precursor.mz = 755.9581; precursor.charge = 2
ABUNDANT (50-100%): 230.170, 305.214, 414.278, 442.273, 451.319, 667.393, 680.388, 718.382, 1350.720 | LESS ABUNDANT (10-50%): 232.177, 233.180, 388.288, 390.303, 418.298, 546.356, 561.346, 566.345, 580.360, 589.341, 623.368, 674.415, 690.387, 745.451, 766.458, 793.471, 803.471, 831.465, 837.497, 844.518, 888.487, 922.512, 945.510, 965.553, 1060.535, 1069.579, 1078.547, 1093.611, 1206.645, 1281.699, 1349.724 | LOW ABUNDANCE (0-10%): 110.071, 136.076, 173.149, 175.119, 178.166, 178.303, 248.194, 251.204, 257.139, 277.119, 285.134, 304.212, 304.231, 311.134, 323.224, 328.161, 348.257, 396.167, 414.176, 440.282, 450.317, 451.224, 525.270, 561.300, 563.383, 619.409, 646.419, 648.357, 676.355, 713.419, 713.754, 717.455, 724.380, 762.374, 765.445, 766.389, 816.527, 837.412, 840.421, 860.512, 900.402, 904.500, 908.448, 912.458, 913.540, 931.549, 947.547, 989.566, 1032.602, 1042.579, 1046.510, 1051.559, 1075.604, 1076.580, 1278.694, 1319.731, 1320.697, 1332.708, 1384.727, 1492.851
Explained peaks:
m/z 451.32: y1
m/z 305.21: cleaved tag
m/z 667.39: y3
m/z 418.30: b1
m/z 745.45: b4
m/z 844.52: b5
m/z 674.42: b3
m/z 546.36: b2
m/z 766.46: y4
m/z 390.30: a1
m/z 837.50: y5
m/z 580.36: y2
m/z 965.55: y6
m/z 1093.61: y7
m/z 931.55: b6
m/z 646.42: a3
m/z 717.46: a4
m/z 1076.58: y7-NH3
m/z 816.53: a5
m/z 1042.58: b7-H2O
m/z 328.16: internal-QQA
m/z 947.55: y6-H2O
m/z 1075.60: y7-H2O
m/z 913.54: b6-H2O
Sequences that fit:
1. (tmtpro)-LQQAVSEK(tmtpro): 99%
Modifications: a TMTpro tag on the N-terminus and a TMTpro tag on K8 | Molecular formula: C54[13C]14H117N13[15N]4O20 | Monoisotopic mass: 1509.9012 Da | Explained intensity: 32% | Bond coverage: 7 of 7 | From protein: A kinase anchor protein 9 (Akap9, E9QQ10) | Taxon: Mus musculus

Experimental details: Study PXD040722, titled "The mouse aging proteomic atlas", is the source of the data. The sample comes from Mus musculus. Sample conditions: strain: C57BL/6J; genotype: wild type; mixed in run: ages 6, 15, 24 and 30 months. The peptides come from proteins digested with trypsin. Note that the instrument was Orbitrap Fusion Lumos.